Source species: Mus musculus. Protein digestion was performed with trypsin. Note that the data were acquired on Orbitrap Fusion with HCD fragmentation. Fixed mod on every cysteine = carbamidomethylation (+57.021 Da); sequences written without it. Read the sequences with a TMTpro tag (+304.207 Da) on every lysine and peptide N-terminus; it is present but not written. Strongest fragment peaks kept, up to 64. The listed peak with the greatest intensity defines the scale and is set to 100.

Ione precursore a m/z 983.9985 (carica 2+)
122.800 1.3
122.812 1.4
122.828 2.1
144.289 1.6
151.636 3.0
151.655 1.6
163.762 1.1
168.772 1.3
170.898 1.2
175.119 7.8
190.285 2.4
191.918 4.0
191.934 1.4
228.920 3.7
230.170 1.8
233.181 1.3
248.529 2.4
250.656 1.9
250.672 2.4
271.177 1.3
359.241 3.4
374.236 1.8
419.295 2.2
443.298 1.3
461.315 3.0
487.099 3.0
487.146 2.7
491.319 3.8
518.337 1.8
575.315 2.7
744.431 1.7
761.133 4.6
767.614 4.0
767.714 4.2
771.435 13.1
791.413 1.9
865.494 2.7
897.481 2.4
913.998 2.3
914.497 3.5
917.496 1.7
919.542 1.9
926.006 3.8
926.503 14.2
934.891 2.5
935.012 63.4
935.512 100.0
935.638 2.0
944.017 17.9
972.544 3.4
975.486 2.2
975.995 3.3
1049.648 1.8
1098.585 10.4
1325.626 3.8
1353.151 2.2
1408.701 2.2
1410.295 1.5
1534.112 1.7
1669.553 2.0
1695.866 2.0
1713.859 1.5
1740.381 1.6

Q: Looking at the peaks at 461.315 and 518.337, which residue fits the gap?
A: Between the peaks lies a gap of 57.022, matching glycine (G), for which the residue mass is 57.021.

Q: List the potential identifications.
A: RGPEVEGS[Phospho]PVSEALR (very strong, 99%)

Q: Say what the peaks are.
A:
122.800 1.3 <?>
122.812 1.4 <?>
122.828 2.1 <?>
144.289 1.6 <?>
151.636 3.0 <?>
151.655 1.6 <?>
163.762 1.1 <?>
168.772 1.3 <?>
170.898 1.2 <?>
175.119 7.8 <y1>
190.285 2.4 <?>
191.918 4.0 <?>
191.934 1.4 <?>
228.920 3.7 <?>
230.170 1.8 <?>
233.181 1.3 <?>
248.529 2.4 <?>
250.656 1.9 <?>
250.672 2.4 <?>
271.177 1.3 <y2-NH3>
359.241 3.4 <y3>
374.236 1.8 <?>
419.295 2.2 <?>
443.298 1.3 <?>
461.315 3.0 <b1>
487.099 3.0 <?>
487.146 2.7 <?>
491.319 3.8 <?>
518.337 1.8 <b2>
575.315 2.7 <y5>
744.431 1.7 <b4>
761.133 4.6 <?>
767.614 4.0 <?>
767.714 4.2 <?>
771.435 13.1 <y7>
791.413 1.9 <b13-H3PO4++>
865.494 2.7 <?>
897.481 2.4 <y9-H3PO4>
913.998 2.3 <?>
914.497 3.5 <?>
917.496 1.7 <?>
919.542 1.9 <?>
926.006 3.8 <?>
926.503 14.2 <?>
934.891 2.5 <?>
935.012 63.4 <p-H3PO4++>
935.512 100.0 <p-H3PO4++ 13C>
935.638 2.0 <?>
944.017 17.9 <?>
972.544 3.4 <b6>
975.486 2.2 <p-NH3++>
975.995 3.3 <p-NH3++ 13C>
1049.648 1.8 <?>
1098.585 10.4 <b8-H3PO4>
1325.626 3.8 <?>
1353.151 2.2 <?>
1408.701 2.2 <y14-H3PO4>
1410.295 1.5 <?>
1534.112 1.7 <?>
1669.553 2.0 <?>
1695.866 2.0 <?>
1713.859 1.5 <?>
1740.381 1.6 <?>

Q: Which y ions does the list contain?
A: y1, y3, y5 and y7.

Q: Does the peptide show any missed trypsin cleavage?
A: 1 (after R1).